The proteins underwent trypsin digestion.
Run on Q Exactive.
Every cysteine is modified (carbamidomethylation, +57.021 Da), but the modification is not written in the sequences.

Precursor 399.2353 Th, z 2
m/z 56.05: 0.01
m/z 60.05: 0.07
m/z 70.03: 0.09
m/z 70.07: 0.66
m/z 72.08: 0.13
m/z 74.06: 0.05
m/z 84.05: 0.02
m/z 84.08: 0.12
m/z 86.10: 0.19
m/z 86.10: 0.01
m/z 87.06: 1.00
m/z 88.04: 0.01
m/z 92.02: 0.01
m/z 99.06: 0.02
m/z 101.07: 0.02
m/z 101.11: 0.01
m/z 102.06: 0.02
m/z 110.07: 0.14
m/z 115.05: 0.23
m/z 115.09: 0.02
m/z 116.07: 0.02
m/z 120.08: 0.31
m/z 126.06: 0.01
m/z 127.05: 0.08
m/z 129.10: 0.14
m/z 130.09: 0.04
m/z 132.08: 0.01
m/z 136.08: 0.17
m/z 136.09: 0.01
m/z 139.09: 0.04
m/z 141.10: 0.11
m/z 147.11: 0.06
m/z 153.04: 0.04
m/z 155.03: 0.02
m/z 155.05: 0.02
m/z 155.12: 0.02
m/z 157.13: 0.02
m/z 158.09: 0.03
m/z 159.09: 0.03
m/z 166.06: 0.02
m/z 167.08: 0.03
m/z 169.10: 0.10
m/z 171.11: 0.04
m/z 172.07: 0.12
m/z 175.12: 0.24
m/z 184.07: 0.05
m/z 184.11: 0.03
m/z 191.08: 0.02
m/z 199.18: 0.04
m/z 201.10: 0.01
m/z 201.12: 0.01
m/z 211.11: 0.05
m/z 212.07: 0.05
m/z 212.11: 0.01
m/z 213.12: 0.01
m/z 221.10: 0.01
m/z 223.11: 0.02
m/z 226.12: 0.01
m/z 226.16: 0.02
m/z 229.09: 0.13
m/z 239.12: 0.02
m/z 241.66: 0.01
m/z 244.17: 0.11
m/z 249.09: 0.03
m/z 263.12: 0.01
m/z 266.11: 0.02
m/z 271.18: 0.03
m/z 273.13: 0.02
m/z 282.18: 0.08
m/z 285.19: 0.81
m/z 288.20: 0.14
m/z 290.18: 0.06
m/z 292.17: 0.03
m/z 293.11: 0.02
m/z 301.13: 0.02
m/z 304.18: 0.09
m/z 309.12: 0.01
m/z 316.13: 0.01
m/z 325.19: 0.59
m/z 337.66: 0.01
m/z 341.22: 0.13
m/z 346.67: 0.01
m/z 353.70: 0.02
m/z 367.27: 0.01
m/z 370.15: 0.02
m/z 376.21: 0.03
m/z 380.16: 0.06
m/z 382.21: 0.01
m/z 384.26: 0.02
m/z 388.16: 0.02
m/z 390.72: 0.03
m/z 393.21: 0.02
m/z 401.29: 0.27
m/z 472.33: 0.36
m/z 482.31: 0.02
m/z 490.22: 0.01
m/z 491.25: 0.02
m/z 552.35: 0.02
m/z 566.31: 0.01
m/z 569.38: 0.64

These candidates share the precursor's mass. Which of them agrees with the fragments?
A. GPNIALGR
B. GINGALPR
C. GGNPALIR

Choice C (GGNPALIR).

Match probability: 0.99
Interpreted peaks:
175.12  y1
288.20  y2
401.29  y3
472.33  y4
569.38  y5
285.19  y5^2+
115.05  b2
229.09  b3
158.09  y1-17
271.18  y2-17
384.26  y3-17
552.35  y5-17
212.07  b3-17
309.12  b4-17
380.16  b5-17
87.06  a2
201.10  a3
390.72  precursor-17^2+
141.10  internal PA-28
169.10  internal PA
172.07  internal GN
184.11  internal NP-28
212.11  internal NP
282.18  internal PAL
70.07  imm(P)
86.10  imm(L/I)